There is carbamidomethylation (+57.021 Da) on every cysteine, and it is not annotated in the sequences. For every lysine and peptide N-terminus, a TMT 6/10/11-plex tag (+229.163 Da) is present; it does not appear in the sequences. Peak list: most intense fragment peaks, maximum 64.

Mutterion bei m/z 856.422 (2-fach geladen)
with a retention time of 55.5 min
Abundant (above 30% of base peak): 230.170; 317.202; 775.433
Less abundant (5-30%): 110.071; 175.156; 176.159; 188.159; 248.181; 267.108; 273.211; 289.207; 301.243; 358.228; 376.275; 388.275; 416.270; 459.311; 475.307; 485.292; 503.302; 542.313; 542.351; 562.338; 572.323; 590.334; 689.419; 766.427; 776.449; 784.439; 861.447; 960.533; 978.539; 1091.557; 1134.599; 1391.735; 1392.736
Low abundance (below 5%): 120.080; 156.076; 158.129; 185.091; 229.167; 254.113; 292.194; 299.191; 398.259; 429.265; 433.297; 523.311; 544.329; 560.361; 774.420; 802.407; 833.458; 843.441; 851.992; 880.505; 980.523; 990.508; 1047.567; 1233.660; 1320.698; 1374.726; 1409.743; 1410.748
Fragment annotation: {"imm. F": 120.08, "tag ion": 230.17, "a1": 289.21, "b1": 317.20, "y1": 376.28, "a2": 388.28, "b2-H2O": 398.26, "b2": 416.27, "y2-CH4SO": 459.31, "a3": 475.31, "b3-H2O": 485.29, "b3": 503.30, "y2": 523.31, "a4": 562.34, "b4-H2O": 572.32, "b4": 590.33, "b6": 774.42, "a7": 833.46, "b7-H2O": 843.44, "b7": 861.45, "b8-H2O": 990.51, "b9-H3PO4": 1091.56}
Match: SVSSPSSFT(+79.97)M(+15.99)K (moderate); else SVSSPSS(+79.97)FTM(+15.99)K (very low)
The peaks do not settle the modification site.
From protein: Receptor-type tyrosine-protein phosphatase mu (PTPRM, P28827); Residues: 818-828

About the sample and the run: Sample: Homo sapiens. Digestion was done with trypsin. Acquisition instrument: Q Exactive.